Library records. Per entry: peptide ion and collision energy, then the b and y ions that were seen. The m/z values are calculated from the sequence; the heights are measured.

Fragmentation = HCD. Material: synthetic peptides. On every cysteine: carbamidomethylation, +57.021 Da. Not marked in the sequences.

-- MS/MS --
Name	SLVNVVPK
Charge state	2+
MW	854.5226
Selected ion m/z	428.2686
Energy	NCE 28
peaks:
147.113: 40 (y1)
201.123: 549 (b2)
244.166: 869 (y2)
300.192: 40 (b3)
328.211: 50 (y6^2+)
343.234: 160 (y3)
384.753: 30 (y7^2+)
442.302: 80 (y4)
513.303: 40 (b5)
556.345: 450 (y5)
655.414: 999 (y6)

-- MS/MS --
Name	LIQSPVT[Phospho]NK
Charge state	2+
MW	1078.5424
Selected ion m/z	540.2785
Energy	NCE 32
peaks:
147.113: 140 (y1)
227.175: 999 (b2)
261.156: 290 (y2)
319.649: 310 (y5^2+)
355.234: 360 (b3)
427.194: 120 (y7^2+)
442.170: 80 (y3)
442.266: 120 (b4)
483.736: 40 (y8^2+)
541.238: 50 (y4)
638.291: 689 (y5)
638.387: 20 (b6)
725.323: 889 (y6)
853.382: 30 (y7)
966.466: 70 (y8)

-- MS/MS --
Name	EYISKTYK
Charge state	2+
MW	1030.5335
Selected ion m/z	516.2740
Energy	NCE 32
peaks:
147.113: 210 (y1)
293.113: 240 (b2)
310.176: 170 (y2)
313.679: 40 (y5^2+)
370.221: 140 (y6^2+)
406.197: 20 (b3)
411.224: 270 (y3)
451.753: 100 (y7^2+)
539.319: 160 (y4)
626.351: 999 (y5)
739.435: 669 (y6)
885.435: 20 (b7)
902.498: 60 (y7)

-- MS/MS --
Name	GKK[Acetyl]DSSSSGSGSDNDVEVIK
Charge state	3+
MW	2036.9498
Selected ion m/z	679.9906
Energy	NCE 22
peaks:
147.113: 609 (y1)
186.124: 60 (b2)
260.197: 639 (y2)
356.229: 30 (b3)
359.265: 340 (y3)
366.680: 40 (b7^2+)
408.727: 40 (y7^2+)
410.196: 140 (b8^2+)
438.707: 270 (b9^2+)
466.240: 110 (y8^2+)
471.256: 110 (b4)
482.223: 679 (b10^2+)
488.308: 380 (y4)
509.756: 440 (y9^2+)
510.733: 549 (b11^2+)
538.267: 629 (y10^2+)
554.249: 539 (b12^2+)
558.288: 80 (b5)
581.783: 629 (y11^2+)
587.376: 300 (y5)
610.294: 629 (y12^2+)
611.763: 659 (b13^2+)
645.320: 230 (b6)
653.810: 350 (y13^2+)
668.784: 250 (b14^2+)
697.326: 190 (y14^2+)
702.403: 360 (y6)
726.298: 270 (b15^2+)
732.352: 290 (b7)
740.842: 40 (y15^2+)
775.832: 230 (b16^2+)
784.358: 100 (y16^2+)
816.446: 529 (y7)
819.384: 390 (b8)
840.353: 360 (b17^2+)
876.406: 490 (b9)
889.887: 559 (b18^2+)
926.924: 50 (y18^2+)
931.473: 999 (y8)
946.429: 480 (b19^2+)
963.438: 509 (b10)
1018.505: 749 (y9)
1020.459: 260 (b11)
1075.527: 989 (y10)
1107.491: 40 (b12)
1162.559: 300 (y11)
1219.580: 220 (y12)

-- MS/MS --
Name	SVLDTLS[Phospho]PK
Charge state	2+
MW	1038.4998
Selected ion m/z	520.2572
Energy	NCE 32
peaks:
147.113: 220 (y1)
187.108: 759 (b2)
244.166: 280 (y2)
300.192: 60 (b3)
411.164: 130 (y3)
625.296: 260 (y5)
740.323: 420 (y6)
853.407: 999 (y7)

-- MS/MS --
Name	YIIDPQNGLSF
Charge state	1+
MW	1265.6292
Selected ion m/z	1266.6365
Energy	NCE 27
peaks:
277.155: 60 (b2)
390.239: 10 (b3)
505.266: 110 (b4)
537.267: 40 (y5)
602.318: 20 (b5)
665.325: 30 (y6)
730.377: 110 (b6)
762.378: 999 (y7)
844.420: 100 (b7)
877.405: 170 (y8)
901.441: 200 (b8)
990.489: 50 (y9)
1014.525: 280 (b9)
1101.557: 100 (b10)

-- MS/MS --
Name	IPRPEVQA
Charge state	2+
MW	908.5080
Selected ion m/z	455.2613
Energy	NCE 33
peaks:
211.144: 30 (b2)
218.114: 60 (y2)
297.174: 80 (b5^2+)
346.708: 60 (b6^2+)
367.245: 90 (b3)
398.719: 100 (y7^2+)
410.737: 60 (b7^2+)
543.277: 30 (y5)
593.341: 999 (b5)
692.409: 709 (b6)
699.378: 60 (y6)
796.431: 749 (y7)
820.468: 120 (b7)

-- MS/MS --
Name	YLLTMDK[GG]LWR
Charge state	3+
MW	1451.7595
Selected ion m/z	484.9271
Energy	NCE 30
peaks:
175.119: 60 (y1)
277.155: 110 (b2)
358.714: 20 (y4^2+)
361.198: 140 (y2)
390.239: 999 (b3)
474.282: 110 (y3)
481.747: 60 (y6^2+)
532.271: 70 (y7^2+)
588.813: 40 (y8^2+)
716.420: 50 (y4)
831.447: 120 (y5)
962.488: 120 (y6)
1063.535: 90 (y7)